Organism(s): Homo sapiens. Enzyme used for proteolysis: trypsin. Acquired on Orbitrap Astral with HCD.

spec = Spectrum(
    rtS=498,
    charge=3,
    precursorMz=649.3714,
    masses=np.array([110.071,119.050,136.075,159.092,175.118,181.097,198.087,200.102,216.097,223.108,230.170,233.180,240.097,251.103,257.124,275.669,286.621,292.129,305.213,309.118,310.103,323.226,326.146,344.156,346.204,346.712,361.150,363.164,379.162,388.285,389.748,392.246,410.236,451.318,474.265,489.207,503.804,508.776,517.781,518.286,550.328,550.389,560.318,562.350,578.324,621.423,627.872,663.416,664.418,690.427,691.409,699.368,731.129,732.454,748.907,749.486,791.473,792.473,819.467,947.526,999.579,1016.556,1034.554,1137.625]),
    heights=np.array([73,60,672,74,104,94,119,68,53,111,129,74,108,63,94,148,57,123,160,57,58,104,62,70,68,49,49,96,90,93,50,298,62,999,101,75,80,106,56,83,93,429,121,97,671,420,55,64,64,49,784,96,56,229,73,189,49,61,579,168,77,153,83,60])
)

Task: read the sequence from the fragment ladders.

From precursor m/z 649.3714 and charge 3+, the neutral mass comes to 1945.092 Da.

The y ladder begins at 19.018 (water plus a proton) and is read from the C-terminus:
y1 451.318: +432.300 = K(+304.21)
y2 550.389: +99.071 = V
y3 621.423: +71.034 = A
y4 749.486: +128.063 = Q
y6 999.579: +250.093 = maybe S + Y; order not shown
From the last y ion up to MH+: 946.52 = an unread stretch

The b ladder begins at 1.007 (a proton) and is read from the N-terminus:
b1 392.246: +391.239 = S with the terminal +304.21
b2 578.324: +186.078 = W
b3 691.409: +113.085 = L/I
b4 819.467: +128.058 = Q
b5 947.526: +128.059 = Q
b6 1034.554: +87.028 = S

The complement of y 749.486 lies 163.07 from b 1034.554: Y

Answer: the peptide is [TMTpro]-SWLQQSYQAVK[TMTpro], with calculated mass 1945.092 Da. The mass differences alone cannot distinguish L from I.

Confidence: very strong
Annotation:
136.075 imm(Y)
159.092 imm(W)
198.087 int. QS-H2O
200.102 int. QA
216.097 int. QS
223.108 int. SY-CO
251.103 int. SY
257.124 int. QQ
292.129 int. YQ
305.213 intact tag
326.146 int. QQS-H2O
344.156 int. QQS
361.150 int. QSY-H2O
363.164 int. YQA
379.162 int. QSY
392.246 b1
451.318 y1
550.328 a2
550.389 y2
560.318 b2-H2O
578.324 b2
621.423 y3
663.416 a3
691.409 b3
732.454 y4-NH3
749.486 y4
791.473 a4
819.467 b4
947.526 b5
999.579 y6
1016.556 b6-H2O
1034.554 b6